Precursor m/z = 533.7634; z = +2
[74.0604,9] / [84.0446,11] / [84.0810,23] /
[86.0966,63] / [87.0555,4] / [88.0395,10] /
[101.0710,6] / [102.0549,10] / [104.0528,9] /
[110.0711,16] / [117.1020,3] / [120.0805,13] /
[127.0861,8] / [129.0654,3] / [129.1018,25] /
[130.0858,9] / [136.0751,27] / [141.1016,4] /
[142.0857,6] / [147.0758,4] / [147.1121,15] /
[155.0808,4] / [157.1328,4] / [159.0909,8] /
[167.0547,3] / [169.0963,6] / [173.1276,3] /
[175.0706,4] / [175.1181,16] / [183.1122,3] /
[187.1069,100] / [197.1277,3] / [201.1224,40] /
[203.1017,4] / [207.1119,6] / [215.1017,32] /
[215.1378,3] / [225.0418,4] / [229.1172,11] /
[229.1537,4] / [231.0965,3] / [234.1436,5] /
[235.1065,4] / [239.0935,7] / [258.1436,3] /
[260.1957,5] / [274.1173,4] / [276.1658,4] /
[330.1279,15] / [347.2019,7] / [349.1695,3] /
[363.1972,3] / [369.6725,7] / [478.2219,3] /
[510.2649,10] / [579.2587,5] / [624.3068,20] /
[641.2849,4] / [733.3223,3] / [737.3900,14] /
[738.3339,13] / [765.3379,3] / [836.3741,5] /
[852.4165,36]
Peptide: DVDLNYATR (prob. 99%)
Formula: C45H71N13O17
Calculated mass: 1065.5091 Da
Mass error: +3.0 ppm
Backbone bonds with an ion: 7 of 8
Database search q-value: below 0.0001
Order taken from the database: D1-V2
Explained peaks: 175.1181 (y1), 276.1658 (y2), 347.2019 (y3), 510.2649 (y4), 624.3068 (y5), 737.3900 (y6), 852.4165 (y7), 215.1017 (b2), 330.1279 (b3), 88.0395 (a1), 187.1069 (a2), 201.1224 (int(DL-CO)), 207.1119 (int(YA-CO)), 229.1172 (int(DL)), 235.1065 (int(YA)), 74.0604 (immonium T), 86.0966 (immonium L/I), 87.0555 (immonium N), 136.0751 (immonium Y)

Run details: Species: Sparus aurata. enzyme=trypsin. Run on Q Exactive.